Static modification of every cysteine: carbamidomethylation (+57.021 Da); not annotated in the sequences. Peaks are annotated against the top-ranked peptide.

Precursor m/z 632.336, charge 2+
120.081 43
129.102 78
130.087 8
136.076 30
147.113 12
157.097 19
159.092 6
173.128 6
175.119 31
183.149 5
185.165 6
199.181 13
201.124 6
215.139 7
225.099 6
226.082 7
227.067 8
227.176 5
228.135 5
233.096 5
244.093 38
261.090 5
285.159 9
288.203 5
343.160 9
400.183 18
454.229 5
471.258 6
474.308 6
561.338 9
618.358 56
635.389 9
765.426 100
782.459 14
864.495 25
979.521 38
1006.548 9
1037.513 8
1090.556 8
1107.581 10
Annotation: 175.119 is y1, 288.203 is y2, 474.308 is y4, 561.338 is y5, 618.358 is y6, 765.426 is y7, 864.495 is y8, 979.521 is y9, 1107.581 is y10, 157.097 is b2, 285.159 is b3, 400.183 is b4, 1090.556 is y10-17, 129.102 is a2, 228.135 is int(VQ), 244.093 is int(QD), 343.160 is int(VQD), 120.081 is Imm-F
Peptide matches:
* GVQDVFGSSVLR - 99%
PTMs: none
Calculated mass: 1262.6619 Da
Bonds covered: 9 of 11

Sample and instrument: The specimen is from Gallus gallus. Sample conditions: material: enrichment culture cell pellet from caecal digesta; treatment: 13C-labelled myo-inositol, 1 mM; dose: 1 mM; time: 8 hour incubation; medium: anaerobic minimal medium, 39 °C. Peptides were generated by digestion with trypsin. The spectra come from Q Exactive HF, and fragmentation was by HCD.